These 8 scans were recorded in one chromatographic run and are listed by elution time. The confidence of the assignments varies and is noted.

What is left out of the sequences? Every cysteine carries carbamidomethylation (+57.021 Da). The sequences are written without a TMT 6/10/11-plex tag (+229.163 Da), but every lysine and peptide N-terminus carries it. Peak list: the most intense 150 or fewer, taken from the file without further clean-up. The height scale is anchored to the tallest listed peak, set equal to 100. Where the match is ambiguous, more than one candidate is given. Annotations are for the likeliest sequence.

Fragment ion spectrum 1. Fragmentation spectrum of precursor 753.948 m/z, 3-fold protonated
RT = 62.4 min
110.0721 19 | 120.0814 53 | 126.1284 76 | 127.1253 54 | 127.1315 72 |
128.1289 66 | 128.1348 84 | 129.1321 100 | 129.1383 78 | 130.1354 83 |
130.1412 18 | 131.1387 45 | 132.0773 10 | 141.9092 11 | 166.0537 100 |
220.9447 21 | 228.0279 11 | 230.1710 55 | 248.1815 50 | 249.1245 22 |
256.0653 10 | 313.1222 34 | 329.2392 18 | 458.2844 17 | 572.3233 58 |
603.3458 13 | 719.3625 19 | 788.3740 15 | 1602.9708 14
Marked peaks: Imm-F at 120.0814; reporter at 126.1284; reporter at 127.1253; reporter at 127.1315; reporter at 128.1289; reporter at 128.1348; reporter at 129.1321; reporter at 129.1383; reporter at 130.1354; reporter at 130.1412; reporter at 131.1387; y(1) at 166.0537; whole tag at 230.1710; y(2)-CH4SO at 249.1245; y(2) at 313.1222; b(1) at 329.2392; b(2) at 458.2844; b(3) at 572.3233; b(4) at 719.3625
Peptide call: VENM[+15.9949]S[+79.9663]SNQDGNDSDEFM[+15.9949], probability 40% or VENM[+15.9949]SSNQDGNDS[+79.9663]DEFM[+15.9949], probability 25% or VENM[+15.9949]SS[+79.9663]NQDGNDSDEFM[+15.9949], probability 25%

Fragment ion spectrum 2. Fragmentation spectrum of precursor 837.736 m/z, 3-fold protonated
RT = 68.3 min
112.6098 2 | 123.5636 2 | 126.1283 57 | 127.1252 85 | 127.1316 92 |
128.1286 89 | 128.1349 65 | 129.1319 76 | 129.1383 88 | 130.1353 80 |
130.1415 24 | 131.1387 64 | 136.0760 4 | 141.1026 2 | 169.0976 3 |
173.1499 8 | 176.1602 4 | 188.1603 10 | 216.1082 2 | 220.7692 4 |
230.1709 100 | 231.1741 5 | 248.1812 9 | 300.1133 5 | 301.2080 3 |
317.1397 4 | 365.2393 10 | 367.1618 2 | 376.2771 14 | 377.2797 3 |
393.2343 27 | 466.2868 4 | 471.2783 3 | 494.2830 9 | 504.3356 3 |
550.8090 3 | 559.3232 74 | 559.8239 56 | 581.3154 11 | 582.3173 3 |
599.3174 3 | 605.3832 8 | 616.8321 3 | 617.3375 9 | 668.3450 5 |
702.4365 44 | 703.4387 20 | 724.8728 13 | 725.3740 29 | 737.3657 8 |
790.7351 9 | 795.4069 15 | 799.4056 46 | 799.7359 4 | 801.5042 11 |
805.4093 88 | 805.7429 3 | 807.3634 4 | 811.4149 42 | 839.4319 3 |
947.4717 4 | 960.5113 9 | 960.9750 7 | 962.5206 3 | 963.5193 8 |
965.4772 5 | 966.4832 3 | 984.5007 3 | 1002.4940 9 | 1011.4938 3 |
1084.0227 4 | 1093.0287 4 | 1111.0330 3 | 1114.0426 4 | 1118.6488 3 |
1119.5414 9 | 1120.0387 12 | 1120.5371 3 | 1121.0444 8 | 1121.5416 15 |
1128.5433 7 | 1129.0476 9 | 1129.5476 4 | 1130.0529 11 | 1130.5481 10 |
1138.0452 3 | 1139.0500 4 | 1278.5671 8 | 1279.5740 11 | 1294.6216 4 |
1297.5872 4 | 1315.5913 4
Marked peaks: reporter at 126.1283; reporter at 127.1252; reporter at 127.1316; reporter at 128.1286; reporter at 128.1349; reporter at 129.1319; reporter at 129.1383; reporter at 130.1353; reporter at 130.1415; reporter at 131.1387; Imm-Y at 136.0760; whole tag at 230.1709; whole tag iso1 at 231.1741; a(1) at 365.2393; y(1) at 376.2771; y(1) iso1 at 377.2797; b(1) at 393.2343; a(2) at 466.2868; b(2) at 494.2830; y(2) at 504.3356; y(7)-NH3++ at 550.8090; y(7)++ at 559.3232; y(7)++ iso1 at 559.8239; b(3) at 581.3154; b(3) iso1 at 582.3173; y(3) at 605.3832; y(8)++ at 616.8321; b(4) at 668.3450; y(4) at 702.4365; y(4) iso1 at 703.4387; y(10)++ at 724.8728; b(5)-H3PO4 at 737.3657; y(5) at 801.5042; b(7)-H3PO4 at 965.4772; b(7)-H3PO4 iso1 at 966.4832
Peptide call: YTSSS[+79.9663]LDSEDCRVPTQK, probability 90% or YTSS[+79.9663]SLDSEDCRVPTQK, probability 5%

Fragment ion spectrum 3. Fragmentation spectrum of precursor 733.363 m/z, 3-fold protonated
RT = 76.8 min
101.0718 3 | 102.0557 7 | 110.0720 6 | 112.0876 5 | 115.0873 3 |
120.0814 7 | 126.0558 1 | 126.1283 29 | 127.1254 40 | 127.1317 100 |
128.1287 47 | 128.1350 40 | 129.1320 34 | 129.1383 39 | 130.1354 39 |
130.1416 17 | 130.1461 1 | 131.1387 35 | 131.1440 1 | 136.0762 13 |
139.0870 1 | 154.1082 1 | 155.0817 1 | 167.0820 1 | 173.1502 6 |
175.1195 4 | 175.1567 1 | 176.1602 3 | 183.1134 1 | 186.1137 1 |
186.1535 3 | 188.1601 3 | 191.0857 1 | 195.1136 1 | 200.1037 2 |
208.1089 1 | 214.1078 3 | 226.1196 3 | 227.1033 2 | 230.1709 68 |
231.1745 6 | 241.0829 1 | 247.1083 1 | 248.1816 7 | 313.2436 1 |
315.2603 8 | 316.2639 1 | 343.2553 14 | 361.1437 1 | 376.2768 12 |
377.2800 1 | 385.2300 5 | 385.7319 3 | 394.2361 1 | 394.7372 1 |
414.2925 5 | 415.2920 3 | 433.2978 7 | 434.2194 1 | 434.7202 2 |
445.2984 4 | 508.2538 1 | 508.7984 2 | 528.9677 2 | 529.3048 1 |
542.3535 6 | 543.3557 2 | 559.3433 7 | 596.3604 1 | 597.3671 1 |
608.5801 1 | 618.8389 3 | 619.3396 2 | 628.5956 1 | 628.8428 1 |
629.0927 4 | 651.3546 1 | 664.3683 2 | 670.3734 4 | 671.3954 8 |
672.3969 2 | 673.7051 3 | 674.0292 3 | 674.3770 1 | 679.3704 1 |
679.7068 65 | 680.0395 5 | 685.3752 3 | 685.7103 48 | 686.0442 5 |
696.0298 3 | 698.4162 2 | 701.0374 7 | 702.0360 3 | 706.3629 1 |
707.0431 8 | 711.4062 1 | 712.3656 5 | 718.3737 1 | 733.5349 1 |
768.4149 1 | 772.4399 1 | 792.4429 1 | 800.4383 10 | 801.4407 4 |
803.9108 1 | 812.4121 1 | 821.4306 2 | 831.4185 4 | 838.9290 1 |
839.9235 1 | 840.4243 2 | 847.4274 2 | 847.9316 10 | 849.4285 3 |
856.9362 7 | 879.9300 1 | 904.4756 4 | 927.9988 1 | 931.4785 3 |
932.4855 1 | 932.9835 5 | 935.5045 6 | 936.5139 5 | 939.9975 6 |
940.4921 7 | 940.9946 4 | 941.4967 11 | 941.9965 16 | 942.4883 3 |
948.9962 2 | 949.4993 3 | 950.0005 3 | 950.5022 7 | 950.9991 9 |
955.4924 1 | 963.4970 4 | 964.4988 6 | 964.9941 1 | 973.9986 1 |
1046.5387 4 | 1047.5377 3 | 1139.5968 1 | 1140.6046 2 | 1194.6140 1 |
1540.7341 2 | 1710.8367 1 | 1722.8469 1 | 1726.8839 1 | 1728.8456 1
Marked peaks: Imm-Q at 101.0718; Imm-E at 102.0557; Imm-R-NH3 at 112.0876; Imm-F at 120.0814; reporter at 126.1283; reporter at 127.1254; reporter at 127.1317; reporter at 128.1287; reporter at 128.1350; reporter at 129.1320; reporter at 129.1383; reporter at 130.1354; reporter at 130.1416; reporter at 130.1461; reporter at 131.1387; reporter at 131.1440; Imm-Y at 136.0762; whole tag at 230.1709; whole tag iso1 at 231.1745; a(1) at 315.2603; a(1) iso1 at 316.2639; b(1) at 343.2553; y(1) at 376.2768; y(1) iso1 at 377.2800; b(2) at 414.2925; y(2)-H3PO4 at 445.2984; b(3) at 542.3535; b(3) iso1 at 543.3557; y(3)-H3PO4 at 559.3433; b(4) at 671.3954; b(4) iso1 at 672.3969; a(5) at 772.4399; b(5) at 800.4383; b(5) iso1 at 801.4407; a(6) at 935.5045; a(6) iso1 at 936.5139; b(6) at 963.4970; b(7)-CH4SO at 1046.5387; b(7)-CH4SO iso1 at 1047.5377
Peptide call: IAQEEYM[+15.9949]FQRNS[+79.9663]K, probability 99%

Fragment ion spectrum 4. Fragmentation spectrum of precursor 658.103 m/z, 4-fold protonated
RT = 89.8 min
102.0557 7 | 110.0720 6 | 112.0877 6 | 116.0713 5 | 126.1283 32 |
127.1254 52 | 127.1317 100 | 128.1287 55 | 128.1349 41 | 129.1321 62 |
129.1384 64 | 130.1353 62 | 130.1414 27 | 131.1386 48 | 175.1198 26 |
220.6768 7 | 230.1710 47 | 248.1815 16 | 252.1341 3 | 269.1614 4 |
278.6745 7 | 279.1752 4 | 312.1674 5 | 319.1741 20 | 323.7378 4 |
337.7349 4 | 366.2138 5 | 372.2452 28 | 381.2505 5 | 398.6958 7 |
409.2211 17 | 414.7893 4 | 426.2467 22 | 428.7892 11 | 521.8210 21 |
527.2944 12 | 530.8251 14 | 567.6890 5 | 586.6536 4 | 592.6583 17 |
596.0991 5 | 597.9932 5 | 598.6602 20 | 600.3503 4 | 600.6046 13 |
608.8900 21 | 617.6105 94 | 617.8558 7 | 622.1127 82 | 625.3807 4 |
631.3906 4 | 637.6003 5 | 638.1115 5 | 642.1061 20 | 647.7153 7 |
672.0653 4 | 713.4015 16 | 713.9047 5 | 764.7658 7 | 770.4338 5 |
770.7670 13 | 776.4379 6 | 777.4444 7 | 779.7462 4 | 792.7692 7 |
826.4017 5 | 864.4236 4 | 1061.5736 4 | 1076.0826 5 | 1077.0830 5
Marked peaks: Imm-E at 102.0557; Imm-R-NH3 at 112.0877; reporter at 126.1283; reporter at 127.1254; reporter at 127.1317; reporter at 128.1287; reporter at 128.1349; reporter at 129.1321; reporter at 129.1384; reporter at 130.1353; reporter at 130.1414; reporter at 131.1386; y(1) at 175.1198; whole tag at 230.1710; y(3)-NH3 at 312.1674; b(3)-H3PO4++ at 372.2452; y(4)-NH3 at 409.2211; y(4) at 426.2467; b(4)-H3PO4++ at 428.7892; b(6)-H3PO4++ at 521.8210; y(5) at 527.2944; p-CH4SO++++ at 642.1061; y(8)-CH4SO at 826.4017
Peptide call: S[+79.9663]KSLADIKESM[+15.9949]ETPPGR, probability 40% or SKS[+79.9663]LADIKESM[+15.9949]ETPPGR, probability 35% or SKSLADIKES[+79.9663]M[+15.9949]ETPPGR, probability 15%

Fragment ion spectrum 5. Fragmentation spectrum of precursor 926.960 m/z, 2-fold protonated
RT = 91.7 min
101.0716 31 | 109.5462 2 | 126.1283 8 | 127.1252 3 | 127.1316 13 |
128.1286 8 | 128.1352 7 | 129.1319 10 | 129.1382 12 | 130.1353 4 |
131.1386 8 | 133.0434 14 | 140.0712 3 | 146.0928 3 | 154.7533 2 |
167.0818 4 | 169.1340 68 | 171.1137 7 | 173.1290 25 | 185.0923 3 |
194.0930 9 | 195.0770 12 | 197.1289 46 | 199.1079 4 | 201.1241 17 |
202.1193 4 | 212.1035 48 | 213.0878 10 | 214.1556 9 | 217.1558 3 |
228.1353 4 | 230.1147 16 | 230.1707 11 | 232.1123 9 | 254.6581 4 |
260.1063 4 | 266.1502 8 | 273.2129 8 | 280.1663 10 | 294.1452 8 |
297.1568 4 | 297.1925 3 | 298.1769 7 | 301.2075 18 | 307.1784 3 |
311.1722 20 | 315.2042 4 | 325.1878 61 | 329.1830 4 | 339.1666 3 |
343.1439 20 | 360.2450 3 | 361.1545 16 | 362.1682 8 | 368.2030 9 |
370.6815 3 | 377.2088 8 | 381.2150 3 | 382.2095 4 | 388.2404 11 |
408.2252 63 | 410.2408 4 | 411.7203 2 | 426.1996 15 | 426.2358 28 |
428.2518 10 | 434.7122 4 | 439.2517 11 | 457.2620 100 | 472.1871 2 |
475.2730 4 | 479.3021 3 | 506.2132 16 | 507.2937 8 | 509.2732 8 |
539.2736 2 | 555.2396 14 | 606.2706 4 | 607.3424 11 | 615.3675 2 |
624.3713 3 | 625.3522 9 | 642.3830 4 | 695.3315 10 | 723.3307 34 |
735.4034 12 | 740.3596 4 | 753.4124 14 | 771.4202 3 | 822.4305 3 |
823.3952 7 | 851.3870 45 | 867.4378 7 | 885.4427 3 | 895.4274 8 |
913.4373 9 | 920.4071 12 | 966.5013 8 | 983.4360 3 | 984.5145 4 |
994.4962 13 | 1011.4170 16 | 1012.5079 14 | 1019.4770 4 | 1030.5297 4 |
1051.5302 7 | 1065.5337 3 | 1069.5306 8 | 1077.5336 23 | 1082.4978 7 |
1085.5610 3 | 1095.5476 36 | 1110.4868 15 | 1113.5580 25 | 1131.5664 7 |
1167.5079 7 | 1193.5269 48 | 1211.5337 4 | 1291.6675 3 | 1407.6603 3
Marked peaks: Imm-Q at 101.0716; reporter at 126.1283; reporter at 127.1252; reporter at 127.1316; reporter at 128.1286; reporter at 128.1352; reporter at 129.1319; reporter at 129.1382; reporter at 130.1353; reporter at 131.1386; Imm-C(cam) at 133.0434; y(2) at 217.1558; whole tag at 230.1707; a(1) at 273.2129; internal-VTP-H2O at 280.1663; internal-PAQ at 297.1568; internal-VTP at 298.1769; b(1) at 301.2075; internal-VQT-H2O at 311.1722; internal-PVQ at 325.1878; internal-VQT at 329.1830; internal-CVT-H2O at 343.1439; a(2) at 360.2450; internal-CVT at 361.1545; b(2) at 388.2404; internal-TPVQ at 426.2358; y(4)-H2O at 428.2518; b(3)-H3PO4 at 457.2620; b(3) at 555.2396; y(6)-H2O at 624.3713; b(5)-H3PO4 at 625.3522; y(6) at 642.3830; a(5) at 695.3315; b(5) at 723.3307; b(6)-H3PO4 at 753.4124; a(6) at 823.3952; b(6) at 851.3870; b(7)-H3PO4 at 913.4373; y(9)-H2O at 984.5145; b(7) at 1011.4170; b(8)-H3PO4 at 1012.5079; a(8) at 1082.4978; b(8) at 1110.4868; b(9)-H3PO4 at 1113.5580; b(9)-H2O at 1193.5269; b(9) at 1211.5337; b(11) at 1407.6603
Peptide call: ASS[+79.9663]PAQCVTPVQTVV, probability 99%

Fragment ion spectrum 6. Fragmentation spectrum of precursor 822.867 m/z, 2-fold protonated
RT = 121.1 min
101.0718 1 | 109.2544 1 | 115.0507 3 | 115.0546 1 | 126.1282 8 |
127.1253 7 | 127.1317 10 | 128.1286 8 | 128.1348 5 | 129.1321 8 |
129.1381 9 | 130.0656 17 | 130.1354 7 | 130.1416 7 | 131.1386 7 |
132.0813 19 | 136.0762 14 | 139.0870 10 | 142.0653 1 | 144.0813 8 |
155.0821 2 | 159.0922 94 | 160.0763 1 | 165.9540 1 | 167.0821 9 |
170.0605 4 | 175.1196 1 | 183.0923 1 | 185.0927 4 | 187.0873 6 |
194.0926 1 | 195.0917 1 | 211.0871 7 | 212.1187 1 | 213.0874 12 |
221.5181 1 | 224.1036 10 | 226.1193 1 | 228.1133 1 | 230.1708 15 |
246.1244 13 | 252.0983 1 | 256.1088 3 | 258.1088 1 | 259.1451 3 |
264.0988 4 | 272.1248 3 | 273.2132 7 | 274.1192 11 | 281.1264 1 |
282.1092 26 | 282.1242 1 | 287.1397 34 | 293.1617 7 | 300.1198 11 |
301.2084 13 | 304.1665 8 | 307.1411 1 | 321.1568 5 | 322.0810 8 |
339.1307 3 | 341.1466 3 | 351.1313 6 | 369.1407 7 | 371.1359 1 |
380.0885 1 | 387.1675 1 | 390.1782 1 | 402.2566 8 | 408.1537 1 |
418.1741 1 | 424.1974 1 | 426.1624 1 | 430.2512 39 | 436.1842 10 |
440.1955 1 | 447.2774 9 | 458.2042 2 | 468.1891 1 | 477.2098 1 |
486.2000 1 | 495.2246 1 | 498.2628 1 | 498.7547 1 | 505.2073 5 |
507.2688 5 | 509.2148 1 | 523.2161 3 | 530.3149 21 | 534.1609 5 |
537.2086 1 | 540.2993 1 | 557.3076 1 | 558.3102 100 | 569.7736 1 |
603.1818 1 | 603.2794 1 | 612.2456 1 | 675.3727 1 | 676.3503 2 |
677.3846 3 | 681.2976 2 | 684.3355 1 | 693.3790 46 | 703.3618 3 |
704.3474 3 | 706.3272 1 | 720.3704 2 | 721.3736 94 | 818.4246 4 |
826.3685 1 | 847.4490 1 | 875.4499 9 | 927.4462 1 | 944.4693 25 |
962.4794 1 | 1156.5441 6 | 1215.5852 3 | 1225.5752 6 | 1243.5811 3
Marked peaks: Imm-Q at 101.0718; reporter at 126.1282; reporter at 127.1253; reporter at 127.1317; reporter at 128.1286; reporter at 128.1348; reporter at 129.1321; reporter at 129.1381; reporter at 130.1354; reporter at 130.1416; reporter at 131.1386; Imm-Y at 136.0762; internal-PG at 155.0821; Imm-W at 159.0922; internal-PD-CO at 185.0927; internal-PD at 213.0874; whole tag at 230.1708; internal-SW-CO at 246.1244; internal-SW-H2O at 256.1088; internal-EQ at 258.1088; a(1) at 273.2132; internal-SW at 274.1192; internal-PDS-H2O at 282.1092; internal-PDS at 300.1198; b(1) at 301.2084; y(2) at 304.1665; internal-PGS[+79.9663] at 322.0810; internal-S[+79.9663]PD at 380.0885; a(2) at 402.2566; b(2) at 430.2512; internal-PDSW at 486.2000; a(3) at 530.3149; internal-PGS[+79.9663]PD at 534.1609; b(3)-H2O at 540.2993; b(3) at 558.3102; y(5) at 603.2794; a(4) at 693.3790; b(4)-H2O at 703.3618; b(4)-NH3 at 704.3474; b(4) at 721.3736; b(5) at 818.4246; y(8)-H3PO4 at 826.3685; a(6) at 847.4490; b(6) at 875.4499; b(7)-H3PO4 at 944.4693; b(9)-H3PO4 at 1156.5441; b(10)-H3PO4 at 1243.5811
Peptide call: AEQYPGS[+79.9663]PDSWV, probability 95%

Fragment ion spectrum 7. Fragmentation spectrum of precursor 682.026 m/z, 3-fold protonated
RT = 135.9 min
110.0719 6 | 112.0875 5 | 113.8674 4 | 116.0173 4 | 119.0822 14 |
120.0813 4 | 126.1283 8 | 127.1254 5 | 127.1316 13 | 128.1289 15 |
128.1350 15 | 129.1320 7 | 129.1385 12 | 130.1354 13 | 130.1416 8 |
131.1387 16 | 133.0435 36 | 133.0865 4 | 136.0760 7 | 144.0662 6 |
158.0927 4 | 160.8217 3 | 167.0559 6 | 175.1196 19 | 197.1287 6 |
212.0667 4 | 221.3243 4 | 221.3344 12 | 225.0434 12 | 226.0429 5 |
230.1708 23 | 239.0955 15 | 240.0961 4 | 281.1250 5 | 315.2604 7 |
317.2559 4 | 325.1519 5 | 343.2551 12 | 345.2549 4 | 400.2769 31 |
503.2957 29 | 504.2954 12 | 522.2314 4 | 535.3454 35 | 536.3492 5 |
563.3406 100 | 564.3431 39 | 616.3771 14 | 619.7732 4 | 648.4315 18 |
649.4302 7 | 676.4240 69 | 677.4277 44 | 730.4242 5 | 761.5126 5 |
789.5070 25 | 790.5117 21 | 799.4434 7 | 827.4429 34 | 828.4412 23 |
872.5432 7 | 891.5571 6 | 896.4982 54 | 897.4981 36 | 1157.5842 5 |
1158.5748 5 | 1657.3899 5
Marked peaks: Imm-R-NH3 at 112.0875; reporter at 126.1283; reporter at 127.1254; reporter at 127.1316; reporter at 128.1289; reporter at 128.1350; reporter at 129.1320; reporter at 129.1385; reporter at 130.1354; reporter at 130.1416; reporter at 131.1387; Imm-C(cam) at 133.0435; Imm-Y at 136.0760; y(1)-NH3 at 158.0927; y(1) at 175.1196; whole tag at 230.1708; a(1) at 315.2604; b(1) at 343.2551; b(2) at 400.2769; y(5) at 503.2957; y(5) iso1 at 504.2954; a(3) at 535.3454; a(3) iso1 at 536.3492; b(3) at 563.3406; b(3) iso1 at 564.3431; y(6) at 616.3771; y(11)-NH3++ at 619.7732; a(4) at 648.4315; a(4) iso1 at 649.4302; b(4) at 676.4240; b(4) iso1 at 677.4277; y(7) at 730.4242; a(5) at 761.5126; b(5) at 789.5070; b(5) iso1 at 790.5117; y(8)-H3PO4 at 799.4434; b(6)-H2O at 872.5432; y(9)-H3PO4 at 896.4982; y(9)-H3PO4 iso1 at 897.4981; y(11)-H3PO4 at 1157.5842
Peptide call: LGYILTCPS[+79.9663]NLGTGLR, probability 98%

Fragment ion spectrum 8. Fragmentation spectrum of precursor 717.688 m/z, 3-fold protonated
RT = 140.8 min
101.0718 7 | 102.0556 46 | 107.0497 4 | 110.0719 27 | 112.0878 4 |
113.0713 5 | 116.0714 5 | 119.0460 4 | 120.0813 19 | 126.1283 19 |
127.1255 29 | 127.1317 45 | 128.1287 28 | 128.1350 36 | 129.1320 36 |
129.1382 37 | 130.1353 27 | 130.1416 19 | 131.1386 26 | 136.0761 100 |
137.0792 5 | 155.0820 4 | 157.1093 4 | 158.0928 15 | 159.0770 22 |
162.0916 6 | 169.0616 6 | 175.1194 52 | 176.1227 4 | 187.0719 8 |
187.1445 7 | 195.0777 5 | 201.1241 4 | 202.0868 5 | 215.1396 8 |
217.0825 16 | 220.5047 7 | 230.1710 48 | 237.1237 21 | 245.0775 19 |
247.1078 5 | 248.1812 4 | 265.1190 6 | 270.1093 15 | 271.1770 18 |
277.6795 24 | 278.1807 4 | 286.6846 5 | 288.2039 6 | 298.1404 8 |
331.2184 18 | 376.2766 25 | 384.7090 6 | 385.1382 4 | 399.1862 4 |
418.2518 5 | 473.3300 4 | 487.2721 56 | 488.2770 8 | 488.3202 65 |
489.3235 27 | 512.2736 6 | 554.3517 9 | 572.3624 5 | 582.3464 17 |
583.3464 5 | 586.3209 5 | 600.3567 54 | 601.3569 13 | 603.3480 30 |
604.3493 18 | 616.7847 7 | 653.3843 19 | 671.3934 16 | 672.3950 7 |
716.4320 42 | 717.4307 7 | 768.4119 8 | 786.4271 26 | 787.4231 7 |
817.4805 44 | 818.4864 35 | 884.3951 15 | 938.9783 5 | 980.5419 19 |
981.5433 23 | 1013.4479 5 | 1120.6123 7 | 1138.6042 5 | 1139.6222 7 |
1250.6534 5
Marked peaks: Imm-E at 102.0556; Imm-R-NH3 at 112.0878; reporter at 126.1283; reporter at 127.1255; reporter at 127.1317; reporter at 128.1287; reporter at 128.1350; reporter at 129.1320; reporter at 129.1382; reporter at 130.1353; reporter at 130.1416; reporter at 131.1386; Imm-Y at 136.0761; Imm-Y iso1 at 137.0792; y(1)-H2O at 157.1093; y(1)-NH3 at 158.0928; internal-GT at 159.0770; y(1) at 175.1194; y(1) iso1 at 176.1227; internal-AD at 187.0719; internal-TL-CO at 187.1445; internal-SI at 201.1241; internal-TL at 215.1396; internal-DE-CO at 217.0825; whole tag at 230.1710; internal-TY-CO at 237.1237; internal-DE at 245.0775; internal-TY-H2O at 247.1078; internal-TY at 265.1190; y(2)-NH3 at 271.1770; y(2) at 288.2039; b(1) at 331.2184; b(2) at 418.2518; b(3)-H3PO4 at 487.2721; b(3)-H3PO4 iso1 at 488.2770; y(4) at 488.3202; y(4) iso1 at 489.3235; y(5)-NH3 at 586.3209; b(4)-H3PO4 at 600.3567; b(4)-H3PO4 iso1 at 601.3569; y(5) at 603.3480; y(5) iso1 at 604.3493; b(5)-H3PO4 at 671.3934; b(5)-H3PO4 iso1 at 672.3950; b(6)-H3PO4 at 786.4271; y(7) at 817.4805; y(7) iso1 at 818.4864; b(6) at 884.3951; y(8) at 980.5419; y(8) iso1 at 981.5433; b(7) at 1013.4479; y(10)-H2O at 1120.6123; y(10) at 1138.6042
Peptide call: TSS[+79.9663]IADEGTYTLDSILR, probability 95%

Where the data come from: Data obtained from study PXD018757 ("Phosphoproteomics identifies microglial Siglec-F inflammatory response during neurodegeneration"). Sample organism: Mus musculus. Enzyme used for proteolysis: trypsin. The peptide ions were fragmented by HCD.